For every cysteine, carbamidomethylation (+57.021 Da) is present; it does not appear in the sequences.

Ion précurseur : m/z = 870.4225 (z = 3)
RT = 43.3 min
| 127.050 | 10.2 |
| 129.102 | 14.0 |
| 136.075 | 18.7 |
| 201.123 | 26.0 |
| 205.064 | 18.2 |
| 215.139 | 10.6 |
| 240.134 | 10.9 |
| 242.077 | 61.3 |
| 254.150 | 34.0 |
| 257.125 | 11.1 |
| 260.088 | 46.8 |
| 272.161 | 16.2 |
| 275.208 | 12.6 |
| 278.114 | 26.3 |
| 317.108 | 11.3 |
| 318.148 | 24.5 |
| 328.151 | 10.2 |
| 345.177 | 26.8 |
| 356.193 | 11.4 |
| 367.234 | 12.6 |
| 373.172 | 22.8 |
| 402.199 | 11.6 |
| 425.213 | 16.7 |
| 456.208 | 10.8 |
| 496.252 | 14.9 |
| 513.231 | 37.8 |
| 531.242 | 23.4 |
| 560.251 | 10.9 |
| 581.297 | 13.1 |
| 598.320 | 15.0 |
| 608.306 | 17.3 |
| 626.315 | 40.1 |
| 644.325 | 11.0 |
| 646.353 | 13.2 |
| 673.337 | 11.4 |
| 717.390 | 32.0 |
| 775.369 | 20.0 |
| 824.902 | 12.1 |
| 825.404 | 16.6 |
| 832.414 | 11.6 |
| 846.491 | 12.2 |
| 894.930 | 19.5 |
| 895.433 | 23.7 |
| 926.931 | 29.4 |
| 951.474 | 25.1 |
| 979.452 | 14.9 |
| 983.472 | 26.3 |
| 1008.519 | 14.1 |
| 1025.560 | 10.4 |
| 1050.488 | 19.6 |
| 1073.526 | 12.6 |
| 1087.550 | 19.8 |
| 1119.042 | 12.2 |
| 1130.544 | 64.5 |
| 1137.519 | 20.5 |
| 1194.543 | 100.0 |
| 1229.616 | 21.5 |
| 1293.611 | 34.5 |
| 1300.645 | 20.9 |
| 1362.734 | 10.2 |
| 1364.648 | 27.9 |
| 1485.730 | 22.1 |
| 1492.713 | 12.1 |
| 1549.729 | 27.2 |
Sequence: GSDIGTIIGM[Oxidation]VGGAAVGSAM[Oxidation]DANEQKK 99%
Modifications: oxidation on M10 and oxidation on M20 | Chemical formula: C106H181N31O41S2 | Calculated monoisotopic mass: 2608.2473 Da | Residues whose order the peaks leave open: G1-D3, G5-T6, G9-M10, G13-A14, N23-Q25
Fragment ions: y2 275.208; y5 646.353; y6 717.390; y7 832.414; y8 979.452; y9 1050.488; y10 1137.519; y11 1194.543; y12 1293.611; y13 1364.648; y15 1492.713; y16 1549.729; y16^2 775.369; y17^2 824.902; y19^2 926.931; y20^2 983.472; y23^2 1119.042; b3 260.088; b4 373.172; b6 531.242; b7 644.325; y1-H2O 129.102; y10-CH4SO 1073.526; y11-CH4SO 1130.544; y12-CH4SO 1229.616; y13-CH4SO 1300.645; y16-CH4SO 1485.730; y19-CH4SO^2 894.930; y20-CH4SO^2 951.474; b2-H2O 127.050; b3-H2O 242.077; b6-H2O 513.231; b7-H2O 626.315; a4 345.177; GM[Oxidation] internal 205.064; TI internal 215.139; IGT-H2O internal 254.150; GGAA internal 257.125; IGT internal 272.161; IGM[Oxidation] internal 318.148; y17^2 iso1 825.404; y19-CH4SO^2 iso1 895.433

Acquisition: organism=Prevotella intermedia ATCC 25611 = DSM 20706. Recorded for this sample: strain: ATCC 25611; medium: brain-heart infusion and tryptic soy broth with hemin, vitamin K and cysteine; time: 24 h growth. Enzyme used for proteolysis: trypsin. Data were collected on Orbitrap Fusion Lumos.